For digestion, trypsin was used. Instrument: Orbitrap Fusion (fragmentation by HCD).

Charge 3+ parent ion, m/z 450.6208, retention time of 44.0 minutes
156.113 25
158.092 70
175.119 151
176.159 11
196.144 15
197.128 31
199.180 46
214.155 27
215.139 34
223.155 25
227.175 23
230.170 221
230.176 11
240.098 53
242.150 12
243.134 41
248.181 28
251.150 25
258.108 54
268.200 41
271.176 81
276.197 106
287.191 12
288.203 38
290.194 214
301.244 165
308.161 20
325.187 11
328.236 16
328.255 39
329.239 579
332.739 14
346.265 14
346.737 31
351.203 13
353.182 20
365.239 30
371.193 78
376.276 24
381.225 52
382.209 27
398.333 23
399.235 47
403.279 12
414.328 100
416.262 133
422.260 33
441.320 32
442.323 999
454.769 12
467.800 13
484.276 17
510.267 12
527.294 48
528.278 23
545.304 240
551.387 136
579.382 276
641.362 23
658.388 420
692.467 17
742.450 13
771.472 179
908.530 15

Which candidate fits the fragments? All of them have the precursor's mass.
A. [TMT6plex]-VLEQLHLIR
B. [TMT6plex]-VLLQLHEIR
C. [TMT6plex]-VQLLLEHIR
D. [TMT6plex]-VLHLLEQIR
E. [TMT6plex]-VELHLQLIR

Which one? D, [TMT6plex]-VLHLLEQIR. For the b and y ions, the match counts are 6 for A, 6 for B, 3 for C, 16 for D and 3 for E.

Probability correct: 0.99
Peak labels:
158.092 → y1-NH3
175.119 → y1
199.180 → LL-CO internal
214.155 → QI-CO internal
215.139 → LE-CO internal
223.155 → LH-CO internal
227.175 → LL internal
230.170 → intact tag
240.098 → EQ-H2O internal
242.150 → QI internal
243.134 → LE internal
251.150 → LH internal
258.108 → EQ internal
271.176 → y2-NH3
288.203 → y2
290.194 → b3++
301.244 → a1
329.239 → b1
346.737 → b4++
353.182 → LEQ-H2O internal
371.193 → LEQ internal
399.235 → y3-NH3
403.279 → b5++
414.328 → a2
416.262 → y3
442.323 → b2
454.769 → y7++
467.800 → b6++
484.276 → LLEQ internal
527.294 → y4-H2O
528.278 → y4-NH3
545.304 → y4
551.387 → a3
579.382 → b3
641.362 → y5-NH3
658.388 → y5
692.467 → b4
771.472 → y6
908.530 → y7